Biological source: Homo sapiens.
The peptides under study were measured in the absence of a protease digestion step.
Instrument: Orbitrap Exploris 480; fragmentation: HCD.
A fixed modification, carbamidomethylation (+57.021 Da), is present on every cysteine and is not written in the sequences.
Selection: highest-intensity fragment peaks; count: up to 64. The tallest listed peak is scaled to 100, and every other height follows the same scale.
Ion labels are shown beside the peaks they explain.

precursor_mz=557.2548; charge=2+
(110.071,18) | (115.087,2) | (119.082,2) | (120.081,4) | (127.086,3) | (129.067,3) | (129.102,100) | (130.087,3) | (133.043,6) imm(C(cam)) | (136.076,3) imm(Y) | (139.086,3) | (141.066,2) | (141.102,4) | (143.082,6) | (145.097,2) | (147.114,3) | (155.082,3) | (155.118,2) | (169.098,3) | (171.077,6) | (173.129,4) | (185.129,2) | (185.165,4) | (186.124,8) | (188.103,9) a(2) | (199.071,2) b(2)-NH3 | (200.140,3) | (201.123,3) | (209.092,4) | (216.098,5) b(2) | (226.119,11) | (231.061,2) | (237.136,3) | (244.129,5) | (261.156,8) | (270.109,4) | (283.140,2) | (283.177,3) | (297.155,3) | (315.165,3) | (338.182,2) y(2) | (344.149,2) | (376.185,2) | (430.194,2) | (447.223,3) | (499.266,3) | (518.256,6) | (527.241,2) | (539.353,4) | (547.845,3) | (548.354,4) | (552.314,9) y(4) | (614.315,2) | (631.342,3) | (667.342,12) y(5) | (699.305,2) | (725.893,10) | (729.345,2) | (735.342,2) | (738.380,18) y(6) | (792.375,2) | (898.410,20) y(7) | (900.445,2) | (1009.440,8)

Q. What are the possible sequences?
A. NTCADTLRY - 0.99

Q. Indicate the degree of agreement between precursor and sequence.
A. The m/z calculates to 557.2533, so the error is +2.7 ppm.

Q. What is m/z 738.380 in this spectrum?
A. It is y(6) at m/z 738.380: the last 6 residues (ADTLRY), charge 1+.

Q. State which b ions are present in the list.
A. b2.